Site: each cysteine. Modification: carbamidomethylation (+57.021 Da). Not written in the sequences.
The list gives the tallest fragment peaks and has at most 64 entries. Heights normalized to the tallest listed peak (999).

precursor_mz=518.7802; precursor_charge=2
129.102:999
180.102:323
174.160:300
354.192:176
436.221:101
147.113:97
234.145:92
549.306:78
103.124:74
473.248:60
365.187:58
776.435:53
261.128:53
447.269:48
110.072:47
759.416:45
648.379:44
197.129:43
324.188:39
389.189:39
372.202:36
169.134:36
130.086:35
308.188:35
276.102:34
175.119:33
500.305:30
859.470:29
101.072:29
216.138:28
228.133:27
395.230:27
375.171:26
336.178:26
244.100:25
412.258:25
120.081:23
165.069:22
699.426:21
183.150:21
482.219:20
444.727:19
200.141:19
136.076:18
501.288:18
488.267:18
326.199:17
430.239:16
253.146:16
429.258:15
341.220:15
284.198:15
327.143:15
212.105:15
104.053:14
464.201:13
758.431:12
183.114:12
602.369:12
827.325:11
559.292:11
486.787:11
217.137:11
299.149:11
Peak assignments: 147.113 is y1, 234.145 is y2, 365.187 is y3, 436.221 is y4, 549.306 is y5, 648.379 is y6, 776.435 is y7, 261.128 is b2, 389.189 is b3, 129.102 is y1-H2O, 130.086 is y1-NH3, 216.138 is y2-H2O, 758.431 is y7-H2O, 759.416 is y7-NH3, 859.470 is y8-CH4SO, 197.129 is b2-CH4SO, 284.198 is int(VIA), 341.220 is int(QVI), 375.171 is int(M(ox)QV), 412.258 is int(QVIA), 101.072 is imm(Q), 104.053 is imm(M)
Match: IM(ox)QVIAMSK, near certain
Modifications: oxidation on M2 | Calculated mass: 1035.5457 Da | Precursor error: +0.2 ppm | Matched intensity: 52% | Backbone bonds with an ion: 7 of 8 | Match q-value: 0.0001 | Source protein: Phospholipid phosphatase-related protein type 4 (Plppr4, Q7TMB7) | Position in protein: 578-586 | Organism: Rattus norvegicus | Order taken from the database: I1-M2

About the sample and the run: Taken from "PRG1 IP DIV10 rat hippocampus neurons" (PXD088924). Sample: Rattus norvegicus. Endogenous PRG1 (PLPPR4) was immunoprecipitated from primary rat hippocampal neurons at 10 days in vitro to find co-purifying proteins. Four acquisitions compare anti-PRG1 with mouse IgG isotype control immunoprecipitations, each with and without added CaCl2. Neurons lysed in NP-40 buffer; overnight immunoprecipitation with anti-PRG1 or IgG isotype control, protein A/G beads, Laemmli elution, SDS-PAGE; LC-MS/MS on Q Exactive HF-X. The sample: material: primary hippocampal neurons, immunoprecipitate; time: 10 days in vitro. Digestion protease: trypsin. Acquisition instrument: Q Exactive HF-X. Fragment m/z values are singly charged equivalents where a charge could be assigned, and as recorded otherwise.